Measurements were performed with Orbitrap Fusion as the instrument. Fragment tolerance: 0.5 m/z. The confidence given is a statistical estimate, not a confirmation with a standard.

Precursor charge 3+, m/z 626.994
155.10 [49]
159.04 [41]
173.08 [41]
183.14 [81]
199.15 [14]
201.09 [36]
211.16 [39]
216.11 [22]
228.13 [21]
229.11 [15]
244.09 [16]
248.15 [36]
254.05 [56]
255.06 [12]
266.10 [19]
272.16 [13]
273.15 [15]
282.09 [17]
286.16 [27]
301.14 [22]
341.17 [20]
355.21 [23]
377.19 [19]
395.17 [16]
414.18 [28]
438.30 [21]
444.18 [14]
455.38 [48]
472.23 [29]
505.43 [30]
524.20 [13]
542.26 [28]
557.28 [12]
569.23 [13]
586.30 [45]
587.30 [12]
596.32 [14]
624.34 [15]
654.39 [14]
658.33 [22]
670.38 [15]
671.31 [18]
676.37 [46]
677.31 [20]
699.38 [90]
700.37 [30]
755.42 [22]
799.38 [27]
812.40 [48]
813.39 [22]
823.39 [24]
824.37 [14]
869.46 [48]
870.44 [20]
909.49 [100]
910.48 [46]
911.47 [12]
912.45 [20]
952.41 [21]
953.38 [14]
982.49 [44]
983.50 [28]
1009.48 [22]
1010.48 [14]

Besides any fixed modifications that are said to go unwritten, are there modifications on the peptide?
Yes. Modification list: a heavy SILAC label on K5 and a heavy SILAC label on K15.

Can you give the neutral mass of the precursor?
It comes to 1877.960 Da, via (m/z − 1.00728) × 3.

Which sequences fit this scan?
1) EAVEK(+8.01)EFEPLLNWMK(+8.01) (0.99)

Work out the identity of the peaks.
155.10 [y1]; 159.04 [imm. W]; 173.08 [a2]; 201.09 [b2]; 272.16 [a3]; 282.09 [b3-H2O]; 286.16 [y2]; 455.38 [y7^2]; 472.23 [y3]; 569.23 [y4-NH3]; 586.30 [y4]; 587.30 [y4 isotope]; 658.33 [y10^2]; 676.37 [b6-H2O]; 699.38 [y5]; 700.37 [y5 isotope]; 812.40 [y6]; 813.39 [y6 isotope]; 823.39 [b7-H2O]; 824.37 [b7-H2O isotope]; 909.49 [y7]; 910.48 [y7 isotope]; 952.41 [b8-H2O]; 953.38 [b8-H2O isotope]

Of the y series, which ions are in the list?
y1, y2, y3, y4, y5, y6, y7 and y10.

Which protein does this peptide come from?
Endoplasmin (HSP90B1, P14625), residues 609 to 623.

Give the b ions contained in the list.
b2.

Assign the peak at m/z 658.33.
For m/z 658.33, the assignment is y10^2: the last 10 residues (EFEPLLNWMK), charge 2+.